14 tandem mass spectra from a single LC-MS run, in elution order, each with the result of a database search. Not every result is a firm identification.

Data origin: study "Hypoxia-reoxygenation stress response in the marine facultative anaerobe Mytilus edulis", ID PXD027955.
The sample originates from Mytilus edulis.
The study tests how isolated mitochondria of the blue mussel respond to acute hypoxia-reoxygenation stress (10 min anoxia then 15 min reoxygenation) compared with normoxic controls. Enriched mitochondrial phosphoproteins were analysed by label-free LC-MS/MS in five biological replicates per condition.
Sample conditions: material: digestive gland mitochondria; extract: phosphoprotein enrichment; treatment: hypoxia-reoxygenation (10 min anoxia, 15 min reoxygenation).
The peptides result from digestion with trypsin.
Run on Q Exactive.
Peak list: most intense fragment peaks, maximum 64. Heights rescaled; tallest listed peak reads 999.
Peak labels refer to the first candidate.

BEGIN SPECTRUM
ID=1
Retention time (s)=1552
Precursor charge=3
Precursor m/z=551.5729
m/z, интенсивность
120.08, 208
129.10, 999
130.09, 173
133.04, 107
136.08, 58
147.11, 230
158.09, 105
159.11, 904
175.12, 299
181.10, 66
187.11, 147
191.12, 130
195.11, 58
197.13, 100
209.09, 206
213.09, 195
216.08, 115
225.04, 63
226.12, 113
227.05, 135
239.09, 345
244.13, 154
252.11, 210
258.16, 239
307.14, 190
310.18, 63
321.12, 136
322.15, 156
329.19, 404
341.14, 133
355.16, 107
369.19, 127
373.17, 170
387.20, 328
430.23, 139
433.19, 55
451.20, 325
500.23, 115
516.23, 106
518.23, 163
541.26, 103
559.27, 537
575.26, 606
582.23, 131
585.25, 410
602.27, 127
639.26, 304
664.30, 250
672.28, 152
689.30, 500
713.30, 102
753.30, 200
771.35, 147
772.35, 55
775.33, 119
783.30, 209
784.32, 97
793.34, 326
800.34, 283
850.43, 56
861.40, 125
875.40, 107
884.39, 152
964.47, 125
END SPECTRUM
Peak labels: 175.12 = y1 +R | 322.15 = y2 +M(ox) | 451.20 = y3 +E | 582.23 = y4 +M | 639.26 = y5 +G | 753.30 = y6 +N | 187.11 = b2 +SV | 430.23 = b4 +KD | 559.27 = b5 +E | 771.35 = b7 +PD | 158.09 = y1-NH3 | 258.16 = y2-CH4SO | 387.20 = y3-CH4SO | 433.19 = y3-H2O | 518.23 = y4-CH4SO | 575.26 = y5-CH4SO | 689.30 = y6-CH4SO | 541.26 = b5-H2O | 159.11 = a2 | 341.14 = internal PDQ | 355.16 = internal KDE-H2O | 373.17 = internal KDE
Putative peptide: SVKDEPDQNGMEM(ox)R picked at isotope +1 (confidence 98%)

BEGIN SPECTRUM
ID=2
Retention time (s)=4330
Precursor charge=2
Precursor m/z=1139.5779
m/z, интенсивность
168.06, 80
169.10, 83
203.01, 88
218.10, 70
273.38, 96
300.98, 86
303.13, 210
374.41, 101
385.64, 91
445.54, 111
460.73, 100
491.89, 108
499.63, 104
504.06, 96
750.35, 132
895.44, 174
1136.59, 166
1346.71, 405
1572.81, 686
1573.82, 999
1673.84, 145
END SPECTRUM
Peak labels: 895.44 = y9 | 1136.59 = y11 +IQ | 1346.71 = y13 +PI | 1572.81 = y15 +PE | 1673.84 = y16 +T | 303.13 = b3 +TSN | 1573.82 = y15 isotope
Putative peptide: TSNVTTTPEPIIQSGTTSDISK picked at isotope +1 (confidence 90%)

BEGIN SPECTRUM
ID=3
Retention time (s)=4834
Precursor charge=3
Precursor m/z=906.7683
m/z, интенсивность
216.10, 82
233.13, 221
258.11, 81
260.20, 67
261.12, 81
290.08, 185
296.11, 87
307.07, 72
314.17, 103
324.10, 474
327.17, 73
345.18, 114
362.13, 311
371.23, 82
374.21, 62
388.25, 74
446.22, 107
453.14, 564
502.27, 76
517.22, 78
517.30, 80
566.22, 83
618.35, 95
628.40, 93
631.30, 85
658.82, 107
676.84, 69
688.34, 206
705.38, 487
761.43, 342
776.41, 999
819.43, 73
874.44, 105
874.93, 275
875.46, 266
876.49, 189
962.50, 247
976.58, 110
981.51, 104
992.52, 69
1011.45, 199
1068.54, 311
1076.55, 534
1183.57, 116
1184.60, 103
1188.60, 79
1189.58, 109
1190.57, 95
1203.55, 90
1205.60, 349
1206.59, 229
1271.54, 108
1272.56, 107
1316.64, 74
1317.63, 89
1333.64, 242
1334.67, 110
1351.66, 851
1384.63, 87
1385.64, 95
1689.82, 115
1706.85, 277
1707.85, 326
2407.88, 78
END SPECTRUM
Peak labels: 260.20 = y2 +IK | 388.25 = y3 +Q | 517.30 = y4 +E | 618.35 = y5 +T | 705.38 = y6 +S | 776.41 = y7 +A | 962.50 = y9 +SV | 1076.55 = y10 +N | 1205.60 = y11 +E | 1333.64 = y12 +Q | 1706.85 = y15 +PYL | 324.10 = b2 +YC(cam) | 453.14 = b3 +E | 566.22 = b4 +I | 1011.45 = b8 | 1271.54 = b10 +PY | 1384.63 = b11 +L | 371.23 = y3-NH3 | 688.34 = y6-NH3 | 1188.60 = y11-NH3 | 1316.64 = y12-NH3 | 658.82 = y12-NH3++ | 1689.82 = y15-NH3 | 296.11 = a2 | 233.13 = internal PY-CO | 258.11 = internal QE | 261.12 = internal PY | 290.08 = internal C(cam)E | 327.17 = internal TDK-H2O | 345.18 = internal TDK | 374.21 = internal PYL | 446.22 = internal TDKT | 1317.63 = y12-NH3 isotope | 1707.85 = y15 isotope
Putative peptide: YC(cam)EITDKTPYLQENSVASTEQIK picked at isotope +1 (confidence 99%)

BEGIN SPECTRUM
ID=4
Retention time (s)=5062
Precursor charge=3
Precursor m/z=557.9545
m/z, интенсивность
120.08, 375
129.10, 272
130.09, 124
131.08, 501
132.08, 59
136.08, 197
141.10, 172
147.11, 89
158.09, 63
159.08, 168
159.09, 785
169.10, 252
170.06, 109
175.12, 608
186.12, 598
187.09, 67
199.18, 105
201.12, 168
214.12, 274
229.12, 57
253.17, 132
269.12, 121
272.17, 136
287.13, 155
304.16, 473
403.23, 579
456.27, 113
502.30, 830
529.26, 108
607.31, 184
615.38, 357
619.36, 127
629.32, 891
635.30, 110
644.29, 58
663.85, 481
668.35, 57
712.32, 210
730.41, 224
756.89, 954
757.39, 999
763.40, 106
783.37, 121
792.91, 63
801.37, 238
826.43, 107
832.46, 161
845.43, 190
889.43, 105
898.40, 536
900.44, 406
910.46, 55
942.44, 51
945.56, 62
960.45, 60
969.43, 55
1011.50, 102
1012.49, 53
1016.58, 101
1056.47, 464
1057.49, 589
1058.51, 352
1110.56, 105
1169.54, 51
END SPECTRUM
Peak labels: 175.12 = y1 +R | 304.16 = y2 +E | 403.23 = y3 +V | 502.30 = y4 +V | 615.38 = y5 +I | 730.41 = y6 +D | 845.43 = y7 +D | 529.26 = y9++ +PD | 607.31 = y10++ +R | 663.85 = y11++ +L | 756.89 = y12++ +W | 159.08 = b2 +SA | 826.43 = b7 | 1056.47 = b9 +DD | 158.09 = y1-NH3 | 287.13 = y2-NH3 | 942.44 = y8-H2O | 131.08 = a2 | 201.12 = internal DI-CO | 229.12 = internal DI | 456.27 = internal WLR | 159.09 = W immonium | 757.39 = y12++ isotope
Putative peptide: SAWLRPDDDIVVER picked at isotope +1 (confidence 99%)

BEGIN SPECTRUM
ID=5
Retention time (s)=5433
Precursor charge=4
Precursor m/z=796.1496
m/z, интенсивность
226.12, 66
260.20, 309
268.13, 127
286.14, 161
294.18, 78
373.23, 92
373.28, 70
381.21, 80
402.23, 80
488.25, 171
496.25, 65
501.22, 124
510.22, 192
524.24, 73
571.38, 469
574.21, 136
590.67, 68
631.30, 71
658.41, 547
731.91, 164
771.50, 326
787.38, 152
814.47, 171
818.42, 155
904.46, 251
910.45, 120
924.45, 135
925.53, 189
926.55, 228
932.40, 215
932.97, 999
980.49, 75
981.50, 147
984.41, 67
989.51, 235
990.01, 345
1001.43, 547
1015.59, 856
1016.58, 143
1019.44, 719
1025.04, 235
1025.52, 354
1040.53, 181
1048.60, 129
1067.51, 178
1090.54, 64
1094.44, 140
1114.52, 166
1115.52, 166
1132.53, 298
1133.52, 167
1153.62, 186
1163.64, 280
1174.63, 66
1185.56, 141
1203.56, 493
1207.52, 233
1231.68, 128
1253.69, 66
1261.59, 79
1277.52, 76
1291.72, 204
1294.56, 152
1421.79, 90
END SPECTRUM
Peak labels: 260.20 = y2 +LK | 373.28 = y3 +I | 571.38 = y5 +PT | 658.41 = y6 +S | 771.50 = y7 +I | 1048.60 = y9 +NY | 1163.64 = y10 +D | 1291.72 = y11 +K | 904.46 = y16++ | 932.97 = y17++ +G | 989.51 = y18++ +I | 1025.04 = y19++ +A | 373.23 = b3 +KMI | 488.25 = b4 +D | 932.40 = b8 | 1019.44 = b9 +S | 510.22 = b9++ | 1132.53 = b10 +I | 1203.56 = b11 +A | 924.45 = y17-NH3++ | 1001.43 = b9-H2O | 501.22 = b9-H2O++ | 1114.52 = b10-H2O | 1185.56 = b11-H2O | 268.13 = internal SPT-H2O | 286.14 = internal SPT | 990.01 = y18++ isotope | 1115.52 = b10-H2O isotope
Putative peptide: KMIDSNQDSIAIGGDTNEKDNYISPTILK picked at isotope +1 (confidence 99%)

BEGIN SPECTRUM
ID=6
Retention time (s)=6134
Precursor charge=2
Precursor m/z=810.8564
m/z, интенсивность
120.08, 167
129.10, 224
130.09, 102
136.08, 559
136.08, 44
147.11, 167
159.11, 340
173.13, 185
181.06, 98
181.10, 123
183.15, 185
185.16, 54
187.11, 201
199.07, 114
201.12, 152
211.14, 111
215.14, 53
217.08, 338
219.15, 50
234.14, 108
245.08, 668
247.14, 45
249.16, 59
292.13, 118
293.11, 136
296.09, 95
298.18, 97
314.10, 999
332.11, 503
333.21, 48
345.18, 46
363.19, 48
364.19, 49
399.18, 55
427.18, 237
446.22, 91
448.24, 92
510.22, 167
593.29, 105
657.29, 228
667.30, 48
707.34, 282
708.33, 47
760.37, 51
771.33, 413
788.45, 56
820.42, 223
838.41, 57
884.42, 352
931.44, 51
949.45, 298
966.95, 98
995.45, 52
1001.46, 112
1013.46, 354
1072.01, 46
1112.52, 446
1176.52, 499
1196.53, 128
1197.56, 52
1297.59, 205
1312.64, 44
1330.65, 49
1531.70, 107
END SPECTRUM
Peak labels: 147.11 = y1 +K | 234.14 = y2 +S | 363.19 = y3 +E | 510.22 = y4 +M(ox) | 657.29 = y5 +F | 771.33 = y6 +N | 884.42 = y7 +I | 1013.46 = y8 +E | 1176.52 = y9 +Y | 245.08 = b2 +DE | 332.11 = b3 +S | 129.10 = y1-H2O | 130.09 = y1-NH3 | 345.18 = y3-H2O | 446.22 = y4-CH4SO | 593.29 = y5-CH4SO | 707.34 = y6-CH4SO | 820.42 = y7-CH4SO | 949.45 = y8-CH4SO | 995.45 = y8-H2O | 1112.52 = y9-CH4SO | 1312.64 = y11-CH4SO | 314.10 = b3-H2O | 427.18 = b4-H2O | 217.08 = a2 | 173.13 = internal SL-CO | 201.12 = internal SL | 293.11 = internal YE | 364.19 = internal SLY | 120.08 = F immonium | 136.08 = Y immonium
Putative peptide: DESLYEINFM(ox)ESK (confidence 99%)

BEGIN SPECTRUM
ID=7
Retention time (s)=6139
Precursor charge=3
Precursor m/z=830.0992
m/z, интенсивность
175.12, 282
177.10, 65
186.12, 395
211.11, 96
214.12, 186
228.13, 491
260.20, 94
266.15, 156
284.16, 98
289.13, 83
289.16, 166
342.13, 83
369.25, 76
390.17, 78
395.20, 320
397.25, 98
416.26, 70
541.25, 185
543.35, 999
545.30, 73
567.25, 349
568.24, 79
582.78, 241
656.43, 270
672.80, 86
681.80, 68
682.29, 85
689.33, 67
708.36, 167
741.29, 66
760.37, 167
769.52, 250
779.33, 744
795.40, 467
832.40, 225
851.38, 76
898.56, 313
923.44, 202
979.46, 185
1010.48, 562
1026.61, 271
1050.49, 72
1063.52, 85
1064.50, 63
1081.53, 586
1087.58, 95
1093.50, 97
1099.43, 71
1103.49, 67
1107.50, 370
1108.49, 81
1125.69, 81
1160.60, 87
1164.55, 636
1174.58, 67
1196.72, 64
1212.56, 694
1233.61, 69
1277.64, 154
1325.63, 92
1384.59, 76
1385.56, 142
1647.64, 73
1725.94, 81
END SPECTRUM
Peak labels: 260.20 = y2 +IK | 543.35 = y5 +PSV | 656.43 = y6 +L | 769.52 = y7 +L | 898.56 = y8 +E | 1026.61 = y9 +Q | 1125.69 = y10 +V | 1196.72 = y11 +A | 1725.94 = y16 | 228.13 = b2 +VQ | 1103.49 = b9 | 681.80 = b12++ +TSA | 211.11 = b2-NH3 | 672.80 = b12-H2O++ | 851.38 = b15-NH3++ | 266.15 = internal PSV-H2O | 284.16 = internal PSV | 342.13 = internal PED | 397.25 = internal LPSV
Putative peptide: VQVM(ox)C(cam)KPEDTSAVQELLPSVIK picked at isotope +1 (confidence 99%)

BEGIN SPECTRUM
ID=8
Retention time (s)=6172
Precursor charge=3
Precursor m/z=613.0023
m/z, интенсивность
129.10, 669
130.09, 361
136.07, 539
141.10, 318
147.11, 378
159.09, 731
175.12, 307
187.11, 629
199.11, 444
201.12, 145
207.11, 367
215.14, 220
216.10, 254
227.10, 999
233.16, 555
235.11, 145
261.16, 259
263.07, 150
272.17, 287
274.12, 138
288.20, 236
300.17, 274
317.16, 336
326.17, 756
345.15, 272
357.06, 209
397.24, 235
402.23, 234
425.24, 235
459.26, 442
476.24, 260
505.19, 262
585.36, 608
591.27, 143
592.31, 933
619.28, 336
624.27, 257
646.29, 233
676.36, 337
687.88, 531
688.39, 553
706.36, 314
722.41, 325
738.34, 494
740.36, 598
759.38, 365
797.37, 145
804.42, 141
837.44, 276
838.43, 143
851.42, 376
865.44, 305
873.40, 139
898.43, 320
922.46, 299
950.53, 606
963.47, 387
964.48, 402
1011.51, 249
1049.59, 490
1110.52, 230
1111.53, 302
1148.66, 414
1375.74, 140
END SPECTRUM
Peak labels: 147.11 = y1 +K | 585.36 = y5 | 722.41 = y6 +H | 837.44 = y7 +D | 950.53 = y8 +L | 1049.59 = y9 +V | 1148.66 = y10 +V | 687.88 = y12++ +PE | 216.10 = b3 +AGS | 129.10 = y1-H2O | 130.09 = y1-NH3 | 345.15 = b4-H2O | 688.39 = y12++ isotope
Putative peptide: AGSFVPEVVLDHPELVK picked at isotope +1 (confidence 99%)

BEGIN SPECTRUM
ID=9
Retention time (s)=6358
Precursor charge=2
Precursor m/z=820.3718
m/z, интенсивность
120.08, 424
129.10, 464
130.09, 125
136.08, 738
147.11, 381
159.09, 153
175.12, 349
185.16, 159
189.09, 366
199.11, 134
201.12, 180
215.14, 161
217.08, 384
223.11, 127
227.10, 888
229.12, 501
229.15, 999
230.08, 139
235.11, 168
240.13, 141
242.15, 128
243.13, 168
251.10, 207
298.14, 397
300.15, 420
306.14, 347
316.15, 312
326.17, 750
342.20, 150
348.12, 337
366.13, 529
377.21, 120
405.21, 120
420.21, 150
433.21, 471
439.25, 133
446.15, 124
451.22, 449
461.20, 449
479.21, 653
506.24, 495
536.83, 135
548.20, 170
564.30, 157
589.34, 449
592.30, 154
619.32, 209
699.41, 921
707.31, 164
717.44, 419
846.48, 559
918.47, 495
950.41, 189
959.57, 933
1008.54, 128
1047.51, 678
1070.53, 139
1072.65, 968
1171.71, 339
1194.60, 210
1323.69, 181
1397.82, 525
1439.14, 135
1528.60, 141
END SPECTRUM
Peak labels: 147.11 = y1 +K | 377.21 = y3 +ET | 506.24 = y4 +E | 619.32 = y5 +I | 918.47 = y8 +DAL | 1047.51 = y9 +E | 1194.60 = y10 +F | 217.08 = b2 +SE | 446.15 = b4 +N(deam)N | 129.10 = y1-H2O | 130.09 = y1-NH3 | 189.09 = a2 | 120.08 = F immonium
Putative peptide: SEN(deam)NFEDALIEETK (confidence 45%); or SENN(deam)FEDALIEETK (confidence 45%)

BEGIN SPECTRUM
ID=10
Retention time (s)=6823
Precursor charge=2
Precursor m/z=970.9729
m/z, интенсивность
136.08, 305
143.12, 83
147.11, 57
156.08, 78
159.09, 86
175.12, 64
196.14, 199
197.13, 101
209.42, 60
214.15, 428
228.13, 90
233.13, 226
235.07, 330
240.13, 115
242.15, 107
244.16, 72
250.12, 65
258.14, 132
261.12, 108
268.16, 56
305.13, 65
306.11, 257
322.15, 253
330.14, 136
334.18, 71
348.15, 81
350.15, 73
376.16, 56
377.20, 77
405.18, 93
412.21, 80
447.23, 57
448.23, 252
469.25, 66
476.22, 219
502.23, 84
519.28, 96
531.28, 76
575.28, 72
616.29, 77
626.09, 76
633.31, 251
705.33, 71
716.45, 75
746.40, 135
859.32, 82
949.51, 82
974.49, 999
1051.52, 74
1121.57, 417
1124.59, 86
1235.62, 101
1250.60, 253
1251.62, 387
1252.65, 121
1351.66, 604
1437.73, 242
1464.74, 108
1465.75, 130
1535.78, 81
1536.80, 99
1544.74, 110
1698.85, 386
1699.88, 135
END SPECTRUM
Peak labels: 147.11 = y1 +K | 448.23 = y4 +SVD | 519.28 = y5 +A | 633.31 = y6 +N | 746.40 = y7 +L | 974.49 = y9 +PM | 1121.57 = y10 +F | 1250.60 = y11 +E | 1351.66 = y12 +T | 1464.74 = y13 +L | 1535.78 = y14 +A | 258.14 = b3 +AVS | 405.18 = b4 +M(ox) | 476.22 = b5 +A | 616.29 = y6-NH3 | 240.13 = b3-H2O | 412.21 = b5-CH4SO | 143.12 = a2 | 306.11 = internal SM(ox)A | 1465.75 = y13 isotope
Putative peptide: AVSM(ox)ALTEFPMLNASVDK picked at isotope +1 (confidence 90%)

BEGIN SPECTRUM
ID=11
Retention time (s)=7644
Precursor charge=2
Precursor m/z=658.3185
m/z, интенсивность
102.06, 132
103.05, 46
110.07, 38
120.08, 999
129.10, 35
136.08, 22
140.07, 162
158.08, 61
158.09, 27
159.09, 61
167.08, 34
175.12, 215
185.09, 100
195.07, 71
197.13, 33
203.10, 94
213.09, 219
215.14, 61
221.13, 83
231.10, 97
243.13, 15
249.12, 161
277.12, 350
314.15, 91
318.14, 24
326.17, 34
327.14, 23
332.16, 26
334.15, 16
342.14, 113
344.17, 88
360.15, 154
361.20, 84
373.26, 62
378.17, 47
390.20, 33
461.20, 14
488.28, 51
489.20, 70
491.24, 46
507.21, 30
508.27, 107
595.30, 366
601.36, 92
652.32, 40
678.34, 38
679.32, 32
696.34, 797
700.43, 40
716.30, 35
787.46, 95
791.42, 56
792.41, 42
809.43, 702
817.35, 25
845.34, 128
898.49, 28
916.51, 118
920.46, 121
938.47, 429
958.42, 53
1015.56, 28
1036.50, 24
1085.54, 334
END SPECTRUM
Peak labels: no assignments
Putative peptide: not identified

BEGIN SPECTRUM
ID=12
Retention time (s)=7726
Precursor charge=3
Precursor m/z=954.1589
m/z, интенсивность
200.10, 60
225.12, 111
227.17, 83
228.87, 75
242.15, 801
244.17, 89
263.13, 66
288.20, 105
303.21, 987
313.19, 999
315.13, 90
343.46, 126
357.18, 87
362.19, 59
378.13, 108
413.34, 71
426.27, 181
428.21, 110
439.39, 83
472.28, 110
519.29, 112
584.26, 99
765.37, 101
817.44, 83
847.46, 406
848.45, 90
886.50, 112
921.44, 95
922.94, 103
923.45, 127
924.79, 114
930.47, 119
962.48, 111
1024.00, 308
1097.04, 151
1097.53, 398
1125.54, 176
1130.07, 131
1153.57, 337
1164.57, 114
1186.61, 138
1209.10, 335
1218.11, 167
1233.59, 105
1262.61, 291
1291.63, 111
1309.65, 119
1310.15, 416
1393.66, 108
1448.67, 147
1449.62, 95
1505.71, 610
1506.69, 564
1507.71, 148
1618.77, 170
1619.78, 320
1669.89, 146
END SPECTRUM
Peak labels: 303.21 = y2 +KR | 519.29 = y4 +TD | 847.46 = y8 | 962.48 = y9 +D | 1125.54 = y10 +Y | 1262.61 = y11 +H | 1448.67 = y13 +GE | 1505.71 = y14 +G | 1618.77 = y15 +I | 930.47 = y17++ +QL | 1097.04 = y20++ +FAD | 1153.57 = y21++ +L | 1218.11 = y22++ +Q(deam) | 1310.15 = y24++ +AL | 242.15 = b2 +IQ | 313.19 = b3 +A | 426.27 = b4 +L | 886.50 = b8 | 921.44 = y17-H2O++ | 1209.10 = y22-H2O++ | 225.12 = b2-NH3 | 200.10 = internal QA | 227.17 = internal LI | 315.13 = internal ADQ | 428.21 = internal ADQL | 1619.78 = y15 isotope
Putative peptide: IQALQ(deam)LFADQLIGGEHYDSGAITDKR (confidence 65%); or IQALQLFADQLIGGEHYDSGAITDKR picked at isotope +1 (confidence 25%)

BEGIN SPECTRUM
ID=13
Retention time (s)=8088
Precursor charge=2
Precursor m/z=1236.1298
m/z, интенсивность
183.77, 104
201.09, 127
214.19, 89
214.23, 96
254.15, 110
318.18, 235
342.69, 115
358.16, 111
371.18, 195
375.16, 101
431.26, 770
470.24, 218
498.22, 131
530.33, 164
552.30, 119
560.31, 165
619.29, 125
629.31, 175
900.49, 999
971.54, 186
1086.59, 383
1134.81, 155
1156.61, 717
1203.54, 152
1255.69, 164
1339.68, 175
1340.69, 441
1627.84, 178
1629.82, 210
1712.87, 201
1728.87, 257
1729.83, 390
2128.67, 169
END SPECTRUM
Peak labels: 318.18 = y3 +GNK | 431.26 = y4 +L | 530.33 = y5 +V | 900.49 = y8 +PC(cam)L | 971.54 = y9 +A | 1156.61 = y11 +AN | 1255.69 = y12 +V | 1627.84 = y15 +DEQ | 1728.87 = y16 +T | 201.09 = b2 +AE | 629.31 = b6 | 498.22 = b5-H2O | 358.16 = internal ELD | 371.18 = internal PC(cam)L
Putative peptide: AELDSLLTDEQVANAPC(cam)LVLGNK picked at isotope +1 (confidence 99%)

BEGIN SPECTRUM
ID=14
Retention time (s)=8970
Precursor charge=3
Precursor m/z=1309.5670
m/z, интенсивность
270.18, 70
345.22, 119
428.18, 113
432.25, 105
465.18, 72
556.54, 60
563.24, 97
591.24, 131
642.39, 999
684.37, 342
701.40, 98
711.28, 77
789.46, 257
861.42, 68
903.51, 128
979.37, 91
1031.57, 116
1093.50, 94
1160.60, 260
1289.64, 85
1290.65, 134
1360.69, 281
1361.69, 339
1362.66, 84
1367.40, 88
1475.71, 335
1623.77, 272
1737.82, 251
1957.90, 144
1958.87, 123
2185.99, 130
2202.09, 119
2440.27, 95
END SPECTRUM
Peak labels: 345.22 = y3 +GLR | 432.25 = y4 +S | 642.39 = y6 +PL | 789.46 = y7 +F | 903.51 = y8 +N | 1031.57 = y9 +Q | 1160.60 = y10 +E | 1289.64 = y11 +E | 1360.69 = y12 +A | 1475.71 = y13 +D | 1737.82 = y15 +N(deam)F | 1957.90 = y17 +GY | 2185.99 = y19 +PM | 1093.50 = y19++ | 270.18 = b3 +VLG | 428.18 = internal PSDQ | 591.24 = internal PSDQY | 711.28 = internal PMGYN(deam)F | 1290.65 = y11 isotope | 1361.69 = y12 isotope
Putative peptide: VLGFC(cam)DYFM(ox)PSDQYPMGYN(deam)FDAEEQNFPLSGLR picked at isotope +2 (confidence 90%)